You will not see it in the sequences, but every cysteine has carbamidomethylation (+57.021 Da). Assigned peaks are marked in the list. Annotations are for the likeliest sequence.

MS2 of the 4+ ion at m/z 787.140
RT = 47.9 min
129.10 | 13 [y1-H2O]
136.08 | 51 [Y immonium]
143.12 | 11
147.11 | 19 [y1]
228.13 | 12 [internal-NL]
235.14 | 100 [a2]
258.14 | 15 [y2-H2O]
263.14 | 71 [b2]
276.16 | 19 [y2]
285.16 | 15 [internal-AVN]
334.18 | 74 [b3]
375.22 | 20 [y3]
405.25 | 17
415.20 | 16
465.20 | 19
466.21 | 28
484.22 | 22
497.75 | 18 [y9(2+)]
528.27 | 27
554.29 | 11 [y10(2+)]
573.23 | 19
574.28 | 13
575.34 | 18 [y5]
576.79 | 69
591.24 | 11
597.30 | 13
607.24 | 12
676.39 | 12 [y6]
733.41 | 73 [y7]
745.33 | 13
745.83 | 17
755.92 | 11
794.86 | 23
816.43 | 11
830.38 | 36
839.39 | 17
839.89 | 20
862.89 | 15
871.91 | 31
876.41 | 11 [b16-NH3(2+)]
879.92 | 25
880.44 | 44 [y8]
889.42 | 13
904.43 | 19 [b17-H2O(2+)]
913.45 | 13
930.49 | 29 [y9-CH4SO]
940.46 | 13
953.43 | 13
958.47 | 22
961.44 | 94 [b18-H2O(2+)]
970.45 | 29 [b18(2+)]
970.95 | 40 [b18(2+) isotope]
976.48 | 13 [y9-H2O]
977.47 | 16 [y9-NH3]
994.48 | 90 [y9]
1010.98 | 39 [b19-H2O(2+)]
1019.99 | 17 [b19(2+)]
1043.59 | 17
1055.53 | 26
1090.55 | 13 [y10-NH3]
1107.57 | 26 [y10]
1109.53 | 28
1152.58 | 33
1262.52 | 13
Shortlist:
1. YVAVNLATSHPHYDEAGNVLNM(+15.99)GTSIVEK 90%
Theoretical neutral mass: 3144.5186 Da; Intensity explained: 60%; Backbone bonds with an ion: 12 of 28; Taxon: Homo sapiens; Stretches of unproven order: Y1-V2, V4-N18, S25-I26

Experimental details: The sample was prepared from Homo sapiens. Proteolysis: trypsin. Fragment ions were generated by HCD.